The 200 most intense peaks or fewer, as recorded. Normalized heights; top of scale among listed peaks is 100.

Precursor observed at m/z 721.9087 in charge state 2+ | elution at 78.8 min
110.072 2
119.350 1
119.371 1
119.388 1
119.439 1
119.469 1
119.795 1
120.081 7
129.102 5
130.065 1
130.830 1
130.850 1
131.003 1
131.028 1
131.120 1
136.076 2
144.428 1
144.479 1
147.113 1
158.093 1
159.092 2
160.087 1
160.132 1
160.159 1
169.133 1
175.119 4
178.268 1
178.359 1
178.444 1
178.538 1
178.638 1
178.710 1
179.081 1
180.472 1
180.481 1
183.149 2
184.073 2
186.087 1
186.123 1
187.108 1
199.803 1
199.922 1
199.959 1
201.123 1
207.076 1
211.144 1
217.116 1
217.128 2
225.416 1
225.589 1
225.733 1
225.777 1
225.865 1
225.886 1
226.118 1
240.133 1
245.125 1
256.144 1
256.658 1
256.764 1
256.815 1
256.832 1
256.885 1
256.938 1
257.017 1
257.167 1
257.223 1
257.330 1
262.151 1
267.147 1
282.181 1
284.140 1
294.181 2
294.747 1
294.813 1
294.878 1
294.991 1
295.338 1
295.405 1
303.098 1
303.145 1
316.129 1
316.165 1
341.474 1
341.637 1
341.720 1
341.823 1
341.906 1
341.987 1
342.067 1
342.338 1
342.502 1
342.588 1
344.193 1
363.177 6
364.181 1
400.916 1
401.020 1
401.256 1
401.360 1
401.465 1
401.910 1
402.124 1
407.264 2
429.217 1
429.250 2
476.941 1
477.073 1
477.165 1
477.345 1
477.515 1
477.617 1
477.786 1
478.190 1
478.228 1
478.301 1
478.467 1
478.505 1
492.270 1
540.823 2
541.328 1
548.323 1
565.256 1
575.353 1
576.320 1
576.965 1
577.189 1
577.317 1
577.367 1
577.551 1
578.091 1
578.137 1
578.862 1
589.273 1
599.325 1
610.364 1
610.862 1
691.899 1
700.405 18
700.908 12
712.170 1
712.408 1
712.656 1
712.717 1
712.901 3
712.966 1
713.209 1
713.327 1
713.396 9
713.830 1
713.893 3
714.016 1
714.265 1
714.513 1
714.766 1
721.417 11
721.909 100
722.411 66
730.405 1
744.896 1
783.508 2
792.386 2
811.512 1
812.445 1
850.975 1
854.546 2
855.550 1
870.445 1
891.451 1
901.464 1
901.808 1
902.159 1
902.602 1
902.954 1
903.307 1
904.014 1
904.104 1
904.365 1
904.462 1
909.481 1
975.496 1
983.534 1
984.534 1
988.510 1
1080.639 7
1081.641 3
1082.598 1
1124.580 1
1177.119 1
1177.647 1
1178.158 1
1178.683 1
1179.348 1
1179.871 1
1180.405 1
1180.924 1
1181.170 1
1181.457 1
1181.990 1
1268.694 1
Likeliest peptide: [+43.0058]-YRPEAPILVVSR (likely, 75%)
Precursor neutral mass: 1441.803 Da
Fragment ions: 136.076 imm. Y, 158.093 y(1)-NH3, 175.119 y(1), 179.081 a(1), 207.076 b(1), 245.125 y(2)-NH3, 262.151 y(2), 282.181 internal-API, 344.193 y(3)-NH3, 363.177 b(2), 364.181 b(2) M+1, 492.270 b(8)++, 540.823 y(10)++, 541.328 y(10)++ M+1, 589.273 b(4), 610.364 y(11)-NH3++, 610.862 y(11)-NH3++ M+1, 712.901 precursor-H2O++, 713.396 precursor-NH3++, 713.893 precursor-NH3++ M+1, 721.909 precursor++, 722.411 precursor++ M+1, 783.508 y(7), 854.546 y(8), 855.550 y(8) M+1, 870.445 b(7), 983.534 b(8), 984.534 b(8) M+1, 1080.639 y(10), 1081.641 y(10) M+1, 1082.598 b(9), 1268.694 b(11)

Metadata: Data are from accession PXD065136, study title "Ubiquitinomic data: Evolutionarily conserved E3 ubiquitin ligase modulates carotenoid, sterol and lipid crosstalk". The sample was taken from Phaffia rhodozyma. Proteins were extracted from 12 h cultures in urea buffer, alkylated with iodoacetamide, digested with trypsin and desalted on C18. K-ε-GG peptides were enriched by antibody. Analysis used nanoLC C18 on a Q Exactive HF-X in positive mode, DDA top20 with HCD. Experimental condition: strain: CBS 6938; material: cells; time: 12 h culture; extract: K-ε-GG ubiquitin remnant peptide enrichment. Protease for the digest: trypsin. Acquisition: HCD on Q Exactive HF-X.